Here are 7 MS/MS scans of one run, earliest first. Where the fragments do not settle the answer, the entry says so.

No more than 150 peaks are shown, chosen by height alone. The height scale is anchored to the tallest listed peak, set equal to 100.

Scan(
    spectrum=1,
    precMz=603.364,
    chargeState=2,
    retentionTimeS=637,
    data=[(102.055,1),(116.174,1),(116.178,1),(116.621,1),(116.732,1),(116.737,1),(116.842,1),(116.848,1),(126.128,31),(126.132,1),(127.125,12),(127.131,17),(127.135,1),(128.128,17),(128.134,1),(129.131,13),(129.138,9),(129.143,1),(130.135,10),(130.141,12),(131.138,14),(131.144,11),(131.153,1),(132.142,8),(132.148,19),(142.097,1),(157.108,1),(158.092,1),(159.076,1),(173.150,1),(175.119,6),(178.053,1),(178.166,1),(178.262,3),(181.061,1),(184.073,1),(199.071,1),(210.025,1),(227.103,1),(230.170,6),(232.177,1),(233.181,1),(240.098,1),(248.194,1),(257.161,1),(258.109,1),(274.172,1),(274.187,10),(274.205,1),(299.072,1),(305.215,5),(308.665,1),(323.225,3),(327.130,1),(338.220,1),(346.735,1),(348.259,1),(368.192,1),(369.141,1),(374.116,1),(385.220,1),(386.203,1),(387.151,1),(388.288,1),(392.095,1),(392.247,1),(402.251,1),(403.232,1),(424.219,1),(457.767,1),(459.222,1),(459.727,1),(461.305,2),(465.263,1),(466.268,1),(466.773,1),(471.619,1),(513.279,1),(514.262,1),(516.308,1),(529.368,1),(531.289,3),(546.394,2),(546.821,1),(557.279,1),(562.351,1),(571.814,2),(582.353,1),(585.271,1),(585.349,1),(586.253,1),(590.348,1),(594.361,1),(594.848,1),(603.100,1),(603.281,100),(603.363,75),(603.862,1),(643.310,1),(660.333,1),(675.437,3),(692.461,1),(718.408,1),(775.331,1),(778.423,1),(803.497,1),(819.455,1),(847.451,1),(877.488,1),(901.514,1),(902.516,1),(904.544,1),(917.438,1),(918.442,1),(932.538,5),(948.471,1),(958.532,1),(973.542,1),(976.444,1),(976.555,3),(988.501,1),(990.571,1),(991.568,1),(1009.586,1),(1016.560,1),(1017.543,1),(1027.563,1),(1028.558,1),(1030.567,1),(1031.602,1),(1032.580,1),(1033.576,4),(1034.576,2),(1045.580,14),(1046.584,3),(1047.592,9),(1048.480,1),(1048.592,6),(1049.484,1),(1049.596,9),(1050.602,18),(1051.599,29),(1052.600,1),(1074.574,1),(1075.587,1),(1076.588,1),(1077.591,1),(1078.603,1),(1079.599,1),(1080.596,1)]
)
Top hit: LK[TMTpro]EQEVR [0.99]
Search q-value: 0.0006; Source protein: NADH dehydrogenase [ubiquinone] 1 beta subcomplex subunit 5, mitochondrial (Ndufb5, Q9CQH3); Position in protein: 151-157; Observed mass: 1204.713 Da
Peak annotations: 102.055 imm(E), 126.128 reporter, 126.132 reporter, 127.125 reporter, 127.131 reporter, 127.135 reporter, 128.128 reporter, 128.134 reporter, 129.131 reporter, 129.138 reporter, 129.143 reporter, 130.135 reporter, 130.141 reporter, 131.138 reporter, 131.144 reporter, 132.142 reporter, 132.148 reporter, 157.108 y1-H2O, 158.092 y1-NH3, 175.119 y1, 257.161 y2-NH3, 274.187 y2, 305.215 intact tag, 369.141 internal EQE-H2O, 385.220 y3-H2O, 386.203 y3-NH3, 387.151 internal EQE, 402.251 b4^2+, 403.232 y3, 457.767 b5-H2O^2+, 466.773 b5^2+, 513.279 y4-H2O, 514.262 y4-NH3, 516.308 b6^2+, 529.368 b2-NH3, 531.289 y4, 546.394 b2, 546.821 y6^2+, 594.361 prec-H2O^2+, 594.848 prec-NH3^2+, 603.363 prec^2+, 603.862 prec^2+ 13C, 643.310 y5-NH3, 660.333 y5, 675.437 b3, 803.497 b4, 819.455 internal K[TMTpro]EQE, 904.544 a5, 932.538 b5, 1031.602 b6

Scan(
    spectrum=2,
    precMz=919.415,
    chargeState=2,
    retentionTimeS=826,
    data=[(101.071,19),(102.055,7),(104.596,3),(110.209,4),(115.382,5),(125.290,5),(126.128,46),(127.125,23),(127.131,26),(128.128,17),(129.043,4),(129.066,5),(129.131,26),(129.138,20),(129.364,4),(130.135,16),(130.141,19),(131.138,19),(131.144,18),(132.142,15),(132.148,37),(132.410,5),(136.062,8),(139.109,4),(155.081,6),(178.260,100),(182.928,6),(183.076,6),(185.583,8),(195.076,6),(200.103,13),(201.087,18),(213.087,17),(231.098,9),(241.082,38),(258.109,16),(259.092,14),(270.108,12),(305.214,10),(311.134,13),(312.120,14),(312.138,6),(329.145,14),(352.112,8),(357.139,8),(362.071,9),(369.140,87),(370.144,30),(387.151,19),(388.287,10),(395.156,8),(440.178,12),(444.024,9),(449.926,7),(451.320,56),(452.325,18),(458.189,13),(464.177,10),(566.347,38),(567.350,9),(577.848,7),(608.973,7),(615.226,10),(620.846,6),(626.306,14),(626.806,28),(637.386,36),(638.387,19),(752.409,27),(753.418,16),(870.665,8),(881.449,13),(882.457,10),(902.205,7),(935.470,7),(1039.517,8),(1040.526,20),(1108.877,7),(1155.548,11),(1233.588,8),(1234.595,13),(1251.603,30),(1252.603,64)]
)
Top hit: EEQAEPDGTEDADK[TMTpro] [0.99]
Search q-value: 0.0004; Source protein: Myosin-6 (Myh6, Q02566); Position in protein: 371-384; Observed mass: 1836.815 Da
Peak annotations: 101.071 imm(Q), 102.055 a1, 126.128 reporter, 127.125 reporter, 127.131 reporter, 128.128 reporter, 129.131 reporter, 129.138 reporter, 130.135 reporter, 130.141 reporter, 131.138 reporter, 131.144 reporter, 132.142 reporter, 132.148 reporter, 183.076 internal AE-H2O, 200.103 internal QA, 201.087 internal AE, 213.087 internal PD, 231.098 a2, 241.082 b2-H2O, 258.109 internal EQ, 259.092 b2, 270.108 internal PDG, 305.214 intact tag, 311.134 internal EQA-H2O, 312.138 internal EQA-H2O 13C, 329.145 internal EQA, 369.140 b3-H2O, 370.144 b3-H2O 13C, 387.151 b3, 440.178 b4-H2O, 451.320 y1, 452.325 y1 13C, 458.189 b4, 566.347 y2, 567.350 y2 13C, 615.226 internal PDGTED, 626.306 y9^2+, 637.386 y3, 638.387 y3 13C, 752.409 y4, 753.418 y4 13C, 881.449 y5, 882.457 y5 13C, 1039.517 y7, 1233.588 y9-H2O, 1251.603 y9

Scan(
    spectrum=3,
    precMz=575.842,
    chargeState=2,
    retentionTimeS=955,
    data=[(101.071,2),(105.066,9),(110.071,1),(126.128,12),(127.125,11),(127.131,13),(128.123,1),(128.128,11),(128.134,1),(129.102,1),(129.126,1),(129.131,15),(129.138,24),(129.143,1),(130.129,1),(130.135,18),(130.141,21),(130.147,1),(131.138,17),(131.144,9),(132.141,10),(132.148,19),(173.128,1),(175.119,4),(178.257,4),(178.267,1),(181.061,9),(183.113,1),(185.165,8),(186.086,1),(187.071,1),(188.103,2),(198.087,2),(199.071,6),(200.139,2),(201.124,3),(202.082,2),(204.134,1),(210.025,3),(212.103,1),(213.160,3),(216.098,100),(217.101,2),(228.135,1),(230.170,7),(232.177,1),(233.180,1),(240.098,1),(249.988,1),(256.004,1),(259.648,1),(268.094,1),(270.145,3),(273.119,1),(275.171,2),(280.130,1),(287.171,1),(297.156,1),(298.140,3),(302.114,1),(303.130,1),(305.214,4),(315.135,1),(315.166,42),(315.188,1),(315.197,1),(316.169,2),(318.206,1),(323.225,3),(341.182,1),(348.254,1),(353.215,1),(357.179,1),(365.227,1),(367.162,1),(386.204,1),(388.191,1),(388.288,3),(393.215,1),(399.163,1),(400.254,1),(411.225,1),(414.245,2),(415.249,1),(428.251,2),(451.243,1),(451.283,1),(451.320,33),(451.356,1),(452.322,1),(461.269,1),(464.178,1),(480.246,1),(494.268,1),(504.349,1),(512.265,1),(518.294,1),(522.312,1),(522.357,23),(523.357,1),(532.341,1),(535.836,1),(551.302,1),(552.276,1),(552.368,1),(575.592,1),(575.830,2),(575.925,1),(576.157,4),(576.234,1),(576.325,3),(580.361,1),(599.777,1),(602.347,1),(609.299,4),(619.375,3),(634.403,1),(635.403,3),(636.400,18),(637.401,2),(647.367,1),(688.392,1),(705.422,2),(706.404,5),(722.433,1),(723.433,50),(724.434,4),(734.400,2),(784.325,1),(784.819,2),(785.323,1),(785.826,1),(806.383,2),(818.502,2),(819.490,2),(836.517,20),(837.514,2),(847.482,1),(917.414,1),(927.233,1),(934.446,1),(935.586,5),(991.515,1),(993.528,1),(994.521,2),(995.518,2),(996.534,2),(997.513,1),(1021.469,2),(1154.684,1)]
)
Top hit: SQVISNAK[TMTpro] [0.99]
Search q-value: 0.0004; Source protein: Heat shock 70 kDa protein 4 (Hspa4, Q61316); Position in protein: 54-61; Observed mass: 1149.669 Da
Peak annotations: 101.071 imm(Q), 126.128 reporter, 127.125 reporter, 127.131 reporter, 128.123 reporter, 128.128 reporter, 128.134 reporter, 129.126 reporter, 129.131 reporter, 129.138 reporter, 129.143 reporter, 130.129 reporter, 130.135 reporter, 130.141 reporter, 130.147 reporter, 131.138 reporter, 131.144 reporter, 132.141 reporter, 132.148 reporter, 173.128 internal IS-CO, 183.113 internal IS-H2O, 185.165 internal VI-CO, 186.086 internal NA, 188.103 a2, 198.087 b2-H2O, 199.071 b2-NH3, 200.139 internal QV-CO, 201.124 internal IS, 202.082 internal SN, 213.160 internal VI, 216.098 b2, 217.101 b2 13C, 228.135 internal QV, 273.119 internal SNA, 287.171 a3, 297.156 b3-H2O, 298.140 b3-NH3, 305.214 intact tag, 315.166 b3, 316.169 b3 13C, 353.215 y4-H2O^2+, 386.204 internal ISNA, 400.254 a4, 411.225 b4-NH3, 428.251 b4, 451.320 y1, 452.322 y1 13C, 504.349 y2-H2O, 522.357 y2, 523.357 y2 13C, 619.375 y3-NH3, 636.400 y3, 637.401 y3 13C, 705.422 y4-H2O, 706.404 y4-NH3, 723.433 y4, 724.434 y4 13C, 818.502 y5-H2O, 819.490 y5-NH3, 836.517 y5, 837.514 y5 13C, 935.586 y6

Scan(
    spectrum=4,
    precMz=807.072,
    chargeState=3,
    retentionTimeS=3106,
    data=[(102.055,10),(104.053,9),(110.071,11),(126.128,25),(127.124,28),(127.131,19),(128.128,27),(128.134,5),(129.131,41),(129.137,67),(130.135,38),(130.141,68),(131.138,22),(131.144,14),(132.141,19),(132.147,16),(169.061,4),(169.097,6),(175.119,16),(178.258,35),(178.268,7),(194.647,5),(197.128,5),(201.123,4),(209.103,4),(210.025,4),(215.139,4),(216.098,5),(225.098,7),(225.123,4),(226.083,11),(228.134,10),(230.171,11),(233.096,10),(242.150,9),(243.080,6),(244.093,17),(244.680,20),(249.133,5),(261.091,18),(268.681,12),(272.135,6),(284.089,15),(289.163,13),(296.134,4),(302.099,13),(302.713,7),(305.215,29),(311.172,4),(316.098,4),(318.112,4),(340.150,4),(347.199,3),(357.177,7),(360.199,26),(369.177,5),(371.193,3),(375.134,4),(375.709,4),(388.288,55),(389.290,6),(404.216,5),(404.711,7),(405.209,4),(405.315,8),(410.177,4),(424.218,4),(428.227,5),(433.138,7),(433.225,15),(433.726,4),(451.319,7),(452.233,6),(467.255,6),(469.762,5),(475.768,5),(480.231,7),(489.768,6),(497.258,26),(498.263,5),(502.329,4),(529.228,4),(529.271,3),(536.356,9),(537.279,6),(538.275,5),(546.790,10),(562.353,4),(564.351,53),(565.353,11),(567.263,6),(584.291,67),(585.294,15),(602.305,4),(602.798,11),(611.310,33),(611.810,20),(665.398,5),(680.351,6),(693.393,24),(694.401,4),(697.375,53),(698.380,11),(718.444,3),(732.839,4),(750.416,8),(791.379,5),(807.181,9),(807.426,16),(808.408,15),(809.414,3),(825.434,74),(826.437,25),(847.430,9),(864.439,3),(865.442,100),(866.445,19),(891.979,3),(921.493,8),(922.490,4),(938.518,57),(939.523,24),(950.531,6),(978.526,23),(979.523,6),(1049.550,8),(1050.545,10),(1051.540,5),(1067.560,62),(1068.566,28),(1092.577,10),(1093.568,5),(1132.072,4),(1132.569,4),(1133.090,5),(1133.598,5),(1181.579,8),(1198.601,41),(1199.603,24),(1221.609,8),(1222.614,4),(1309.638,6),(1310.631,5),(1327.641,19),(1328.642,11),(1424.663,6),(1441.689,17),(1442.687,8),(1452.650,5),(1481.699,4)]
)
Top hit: K[TMTpro]MEGDLNEMEIQLSHANR [0.95]
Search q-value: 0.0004; Observed mass: 2418.194 Da
Peak annotations: 102.055 imm(E), 104.053 imm(M), 110.071 imm(H), 126.128 reporter, 127.124 reporter, 127.131 reporter, 128.128 reporter, 128.134 reporter, 129.131 reporter, 129.137 reporter, 130.135 reporter, 130.141 reporter, 131.138 reporter, 131.144 reporter, 132.141 reporter, 132.147 reporter, 175.119 y1, 201.123 internal LS, 209.103 internal HA, 216.098 internal NE-CO, 225.098 internal SH, 226.083 internal NE-H2O, 228.134 internal LN, 233.096 internal ME-CO, 242.150 internal IQ, 243.080 internal ME-H2O, 244.093 internal NE, 249.133 y4^2+, 261.091 internal ME, 272.135 y2-NH3, 284.089 internal EGD-H2O, 289.163 y2, 296.134 internal SHA, 302.099 internal EGD, 305.215 intact tag, 318.112 internal MEG, 347.199 b3^2+, 357.177 internal LNE, 360.199 y3, 371.193 internal EIQ, 375.134 internal NEM, 375.709 b4^2+, 404.216 y7-H2O^2+, 404.711 y7-NH3^2+, 405.209 y7-NH3^2+ 13C, 405.315 a1, 410.177 internal SHAN, 424.218 b5-H2O^2+, 433.138 internal MEGD, 433.225 b5^2+, 433.726 b5^2+ 13C, 469.762 y8^2+, 480.231 y4-NH3, 489.768 b6^2+, 497.258 y4, 498.263 y4 13C, 536.356 a2, 538.275 b7-NH3^2+, 546.790 b7^2+, 564.351 b2, 565.353 b2 13C, 567.263 y5-NH3, 584.291 y5, 585.294 y5 13C, 602.305 b8-H2O^2+, 602.798 b8-NH3^2+, 611.310 b8^2+, 611.810 b8^2+ 13C, 665.398 a3, 680.351 y6-NH3, 693.393 b3, 694.401 b3 13C, 697.375 y6, 698.380 y6 13C, 732.839 b10-NH3^2+, 750.416 b4, 825.434 y7, 826.437 y7 13C, 847.430 b5-H2O, 865.442 b5, 866.445 b5 13C, 921.493 y8-NH3, 922.490 y8-NH3 13C, 938.518 y8, 939.523 y8 13C, 950.531 a6, 978.526 b6, 979.523 b6 13C, 1049.550 y9-H2O, 1050.545 y9-H2O 13C, 1051.540 y9-H2O 13C2, 1067.560 y9, 1068.566 y9 13C, 1092.577 b7, 1181.579 y10-NH3, 1198.601 y10, 1199.603 y10 13C, 1221.609 b8, 1222.614 b8 13C, 1309.638 y11-H2O, 1310.631 y11-H2O 13C, 1327.641 y11, 1328.642 y11 13C, 1424.663 y12-NH3, 1441.689 y12, 1442.687 y12 13C, 1481.699 b10

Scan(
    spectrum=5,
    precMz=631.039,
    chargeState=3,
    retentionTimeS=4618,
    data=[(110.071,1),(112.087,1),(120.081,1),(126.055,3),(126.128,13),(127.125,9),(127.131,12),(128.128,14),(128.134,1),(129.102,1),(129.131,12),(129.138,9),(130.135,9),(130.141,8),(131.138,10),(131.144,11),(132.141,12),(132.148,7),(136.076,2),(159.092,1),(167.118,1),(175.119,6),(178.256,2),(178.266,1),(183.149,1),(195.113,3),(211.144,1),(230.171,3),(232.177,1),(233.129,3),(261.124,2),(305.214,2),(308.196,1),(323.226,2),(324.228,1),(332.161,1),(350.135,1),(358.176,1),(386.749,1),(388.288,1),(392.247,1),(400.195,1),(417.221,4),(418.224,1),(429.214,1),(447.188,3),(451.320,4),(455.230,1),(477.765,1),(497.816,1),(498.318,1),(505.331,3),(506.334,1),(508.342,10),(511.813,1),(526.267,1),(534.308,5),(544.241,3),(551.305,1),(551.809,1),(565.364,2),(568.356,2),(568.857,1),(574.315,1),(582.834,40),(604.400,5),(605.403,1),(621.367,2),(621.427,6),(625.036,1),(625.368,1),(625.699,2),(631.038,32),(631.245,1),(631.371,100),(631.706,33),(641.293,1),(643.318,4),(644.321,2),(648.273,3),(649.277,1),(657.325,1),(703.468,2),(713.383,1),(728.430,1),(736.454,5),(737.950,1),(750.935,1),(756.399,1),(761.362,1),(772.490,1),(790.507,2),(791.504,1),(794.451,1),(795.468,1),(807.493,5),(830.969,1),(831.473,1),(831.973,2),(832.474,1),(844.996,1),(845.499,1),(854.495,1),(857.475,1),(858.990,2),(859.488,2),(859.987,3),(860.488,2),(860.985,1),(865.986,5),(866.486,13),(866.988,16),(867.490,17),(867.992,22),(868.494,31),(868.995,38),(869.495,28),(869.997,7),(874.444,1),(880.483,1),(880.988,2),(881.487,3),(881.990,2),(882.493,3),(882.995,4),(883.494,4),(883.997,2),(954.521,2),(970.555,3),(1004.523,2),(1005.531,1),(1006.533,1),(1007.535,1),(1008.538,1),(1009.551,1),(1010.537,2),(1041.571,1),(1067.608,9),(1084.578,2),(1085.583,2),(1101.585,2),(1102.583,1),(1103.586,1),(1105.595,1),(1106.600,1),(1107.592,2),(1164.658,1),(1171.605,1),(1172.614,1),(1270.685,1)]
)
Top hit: no confident match
Observed mass: 1890.095 Da

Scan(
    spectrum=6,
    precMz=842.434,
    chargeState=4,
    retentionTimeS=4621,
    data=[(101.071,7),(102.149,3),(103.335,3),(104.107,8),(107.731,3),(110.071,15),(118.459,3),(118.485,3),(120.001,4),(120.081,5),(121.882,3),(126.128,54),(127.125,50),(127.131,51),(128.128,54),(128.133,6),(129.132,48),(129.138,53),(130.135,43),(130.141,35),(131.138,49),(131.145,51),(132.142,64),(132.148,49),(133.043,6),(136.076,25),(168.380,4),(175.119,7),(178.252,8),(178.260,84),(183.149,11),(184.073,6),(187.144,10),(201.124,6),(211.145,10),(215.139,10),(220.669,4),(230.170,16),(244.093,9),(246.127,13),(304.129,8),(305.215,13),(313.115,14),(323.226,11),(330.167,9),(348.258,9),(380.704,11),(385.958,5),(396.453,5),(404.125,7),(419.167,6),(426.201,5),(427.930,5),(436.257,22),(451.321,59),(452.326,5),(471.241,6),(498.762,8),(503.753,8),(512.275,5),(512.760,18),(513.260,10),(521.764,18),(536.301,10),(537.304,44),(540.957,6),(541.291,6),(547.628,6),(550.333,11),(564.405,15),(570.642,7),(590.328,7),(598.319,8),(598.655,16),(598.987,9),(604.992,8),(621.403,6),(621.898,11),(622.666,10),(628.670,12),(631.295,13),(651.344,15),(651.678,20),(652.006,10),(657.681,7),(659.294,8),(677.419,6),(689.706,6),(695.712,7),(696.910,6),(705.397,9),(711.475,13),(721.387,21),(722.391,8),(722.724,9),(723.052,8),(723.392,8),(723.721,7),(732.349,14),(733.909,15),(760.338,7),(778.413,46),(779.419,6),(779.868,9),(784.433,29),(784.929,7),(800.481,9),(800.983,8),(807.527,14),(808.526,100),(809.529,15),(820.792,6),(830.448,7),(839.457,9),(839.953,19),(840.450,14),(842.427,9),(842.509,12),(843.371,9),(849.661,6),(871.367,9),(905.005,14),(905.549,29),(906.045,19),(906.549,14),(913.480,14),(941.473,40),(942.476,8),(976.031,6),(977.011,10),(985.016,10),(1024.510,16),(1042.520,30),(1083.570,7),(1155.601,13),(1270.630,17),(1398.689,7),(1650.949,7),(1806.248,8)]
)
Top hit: [TMTpro]-MTPSGYTLDQC[Carbamidomethyl]IQTGVD[Dehydrated]NPGHPFIK[TMTpro] [0.85]; or none of these [0.15]
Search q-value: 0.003; Source protein: Creatine kinase S-type, mitochondrial (Ckmt2, Q6P8J7); Position in protein: 80-104; Observed mass: 3365.707 Da
Peak annotations: 101.071 imm(Q), 110.071 imm(H), 120.081 imm(F), 126.128 reporter, 127.125 reporter, 127.131 reporter, 128.128 reporter, 128.133 reporter, 129.132 reporter, 129.138 reporter, 130.135 reporter, 130.141 reporter, 131.138 reporter, 131.145 reporter, 132.142 reporter, 132.148 reporter, 133.043 imm(C(cam)), 136.076 imm(Y), 187.144 internal TL-CO, 215.139 internal TL, 244.093 internal DQ, 305.215 intact tag, 330.167 internal TLD, 404.125 internal DQC[Carbamidomethyl], 436.257 b1, 451.321 y1, 452.326 y1 13C, 537.304 b2, 550.333 y7^2+, 564.405 y2, 705.397 y10^2+, 711.475 y3, 721.387 b4, 722.391 b4 13C, 723.392 b4 13C2, 733.909 y11^2+, 778.413 b5, 779.419 b5 13C, 784.433 y12^2+, 784.929 y12^2+ 13C, 808.526 y4, 809.529 y4 13C, 839.457 y13-H2O^2+, 839.953 y13-NH3^2+, 840.450 y13-NH3^2+ 13C, 905.005 y14^2+, 913.480 a6, 941.473 b6, 942.476 b6 13C, 985.016 y15^2+, 1024.510 b7-H2O, 1042.520 b7, 1155.601 b8, 1270.630 b9, 1398.689 b10

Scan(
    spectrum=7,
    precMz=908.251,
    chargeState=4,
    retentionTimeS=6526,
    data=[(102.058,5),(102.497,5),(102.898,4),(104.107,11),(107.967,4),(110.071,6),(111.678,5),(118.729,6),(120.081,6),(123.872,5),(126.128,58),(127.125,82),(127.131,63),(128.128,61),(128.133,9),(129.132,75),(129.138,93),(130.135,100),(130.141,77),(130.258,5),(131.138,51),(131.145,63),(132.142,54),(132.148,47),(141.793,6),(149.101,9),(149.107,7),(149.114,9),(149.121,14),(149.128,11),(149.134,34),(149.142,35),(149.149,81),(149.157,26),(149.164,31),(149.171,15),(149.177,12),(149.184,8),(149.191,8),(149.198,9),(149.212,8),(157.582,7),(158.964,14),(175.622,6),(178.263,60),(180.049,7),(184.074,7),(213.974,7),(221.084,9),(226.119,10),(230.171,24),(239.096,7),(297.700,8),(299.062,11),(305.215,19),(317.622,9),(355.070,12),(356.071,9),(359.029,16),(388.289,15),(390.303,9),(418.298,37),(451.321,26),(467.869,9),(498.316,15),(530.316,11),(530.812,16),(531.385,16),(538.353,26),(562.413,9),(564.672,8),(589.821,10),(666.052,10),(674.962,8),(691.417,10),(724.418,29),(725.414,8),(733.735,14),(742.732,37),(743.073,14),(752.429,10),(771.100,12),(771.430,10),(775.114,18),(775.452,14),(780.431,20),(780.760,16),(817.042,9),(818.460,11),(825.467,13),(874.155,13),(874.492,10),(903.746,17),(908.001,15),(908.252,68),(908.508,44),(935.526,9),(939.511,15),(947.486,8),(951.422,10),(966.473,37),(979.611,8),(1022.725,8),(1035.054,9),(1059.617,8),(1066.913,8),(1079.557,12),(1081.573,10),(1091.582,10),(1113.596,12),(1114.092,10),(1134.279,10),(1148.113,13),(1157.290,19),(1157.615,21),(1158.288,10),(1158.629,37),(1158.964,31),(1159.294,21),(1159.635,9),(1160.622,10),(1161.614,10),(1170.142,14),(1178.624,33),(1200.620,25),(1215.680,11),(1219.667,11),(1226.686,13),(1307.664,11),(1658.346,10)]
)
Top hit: [TMTpro]-LIC[Carbamidomethyl]C[Carbamidomethyl]DILDVLDK[TMTpro]HLIPAANTGESK[TMTpro], carrying a sodium ion in place of a proton (+21.982 Da) at an undetermined site [0.90]
Source protein: 14-3-3 protein epsilon (Ywhae, P62259); Position in protein: 95-118; Observed mass: 3628.975 Da
Peak annotations: 110.071 imm(H), 126.128 reporter, 127.125 reporter, 127.131 reporter, 128.128 reporter, 128.133 reporter, 129.132 reporter, 129.138 reporter, 130.135 reporter, 130.141 reporter, 131.138 reporter, 131.145 reporter, 132.142 reporter, 132.148 reporter, 305.215 intact tag, 390.303 a1, 418.298 b1, 451.321 y1, 531.385 b2, 538.353 y2, 589.821 y9^2+, 691.417 b3, 724.418 y4, 742.732 b13^3+, 743.073 b13^3+ 13C, 775.114 y16^3+, 775.452 y16^3+ 13C, 780.431 b14^3+, 780.760 b14^3+ 13C, 825.467 y5, 874.155 b17^3+, 874.492 b17^3+ 13C, 903.746 prec-H2O^4+, 908.252 prec^4+, 908.508 prec^4+ 13C, 939.511 y6, 966.473 b5, 1079.557 b6, 1081.573 y8, 1113.596 b13^2+, 1114.092 b13^2+ 13C, 1160.622 y9-H2O, 1161.614 y9-NH3, 1170.142 b14^2+, 1178.624 y9, 1219.667 y17^2+, 1226.686 b15^2+, 1307.664 b8

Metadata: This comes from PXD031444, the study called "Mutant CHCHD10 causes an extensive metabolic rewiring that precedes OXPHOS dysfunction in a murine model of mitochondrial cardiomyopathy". The sample derives from Mus musculus. Sample details: material: heart. The digest was prepared with trypsin. MS2 spectra: HCD, acquired on Orbitrap Fusion Lumos.